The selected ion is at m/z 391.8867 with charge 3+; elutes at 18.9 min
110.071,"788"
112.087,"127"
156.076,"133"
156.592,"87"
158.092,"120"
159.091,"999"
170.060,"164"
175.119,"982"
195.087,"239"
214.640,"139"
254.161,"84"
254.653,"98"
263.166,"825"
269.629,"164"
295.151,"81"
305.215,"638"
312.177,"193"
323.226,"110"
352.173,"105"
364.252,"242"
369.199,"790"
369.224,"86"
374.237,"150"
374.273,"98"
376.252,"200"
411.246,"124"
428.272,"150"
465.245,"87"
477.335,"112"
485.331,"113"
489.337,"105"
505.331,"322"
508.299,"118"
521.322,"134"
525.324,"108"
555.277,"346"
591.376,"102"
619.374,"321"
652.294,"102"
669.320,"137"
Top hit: (tmtpro)-SLNWGHR - 0.99
Mods: a TMTpro tag on the N-terminus
Chemical formula: C46[13C]7H81N15[15N]2O13
Precursor error: +0.6 ppm
Explained intensity: 70%
Backbone bonds with an ion: 5 of 6
Protein match: Thioredoxin reductase 2, mitochondrial (TXNRD2, Q9NNW7)
Protein positions: 138-144
Protein's organism: Homo sapiens
Order taken from the database: S1-L2
Identified fragments:
* 110.07 = imm. H
* 112.09 = imm. R-NH3
* 156.59 = y2²⁺
* 158.09 = y1-NH3
* 159.09 = imm. W
* 175.12 = y1
* 195.09 = int(GH)
* 269.63 = y4-NH3²⁺
* 295.15 = y2-NH3
* 305.22 = cleaved tag
* 312.18 = y2
* 352.17 = y3-NH3
* 364.25 = a1
* 369.20 = y3
* 477.34 = a2
* 505.33 = b2
* 555.28 = y4
* 591.38 = a3
* 619.37 = b3
* 652.29 = y5-NH3
* 669.32 = y5

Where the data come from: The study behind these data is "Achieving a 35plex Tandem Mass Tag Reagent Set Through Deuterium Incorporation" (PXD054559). Source organism: Homo sapiens. Sample details: material: cells. The protease used was trypsin. Fragmentation = HCD.